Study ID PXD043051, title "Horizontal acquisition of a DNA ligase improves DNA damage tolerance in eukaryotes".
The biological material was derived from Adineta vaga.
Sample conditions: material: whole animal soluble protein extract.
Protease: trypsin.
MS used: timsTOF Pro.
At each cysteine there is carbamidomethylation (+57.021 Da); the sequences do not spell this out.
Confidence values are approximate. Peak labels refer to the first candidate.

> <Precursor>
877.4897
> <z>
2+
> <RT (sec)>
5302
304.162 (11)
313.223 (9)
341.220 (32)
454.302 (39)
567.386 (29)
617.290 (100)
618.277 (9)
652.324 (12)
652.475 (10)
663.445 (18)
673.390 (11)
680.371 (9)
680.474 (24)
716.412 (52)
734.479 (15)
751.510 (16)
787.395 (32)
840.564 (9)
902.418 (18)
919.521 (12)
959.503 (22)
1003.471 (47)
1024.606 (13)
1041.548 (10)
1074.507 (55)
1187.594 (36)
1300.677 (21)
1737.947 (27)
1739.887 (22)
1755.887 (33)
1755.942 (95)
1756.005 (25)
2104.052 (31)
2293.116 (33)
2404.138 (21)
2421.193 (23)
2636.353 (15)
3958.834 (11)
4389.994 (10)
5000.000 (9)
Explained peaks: 304.162 (y2), 617.290 (y5), 787.395 (y7), 902.418 (y8), 1003.471 (y9), 1074.507 (y10), 1187.594 (y11), 1300.677 (y12), 341.220 (b3), 454.302 (b4), 567.386 (b5), 680.474 (b6), 751.510 (b7), 1024.606 (b10), 663.445 (b6-NH3), 734.479 (b7-NH3), 313.223 (a3), 652.475 (a6)
Best candidate: NLLILLATDGIPTDER (0.99)
Mods: none | Molecular formula: C77H132N20O26 | Calculated mass: 1752.9622 Da | Share of listed intensity explained: 51% | Backbone bonds with an ion: 10 of 15 | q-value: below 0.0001 | Precursor neutral mass: 1752.965 Da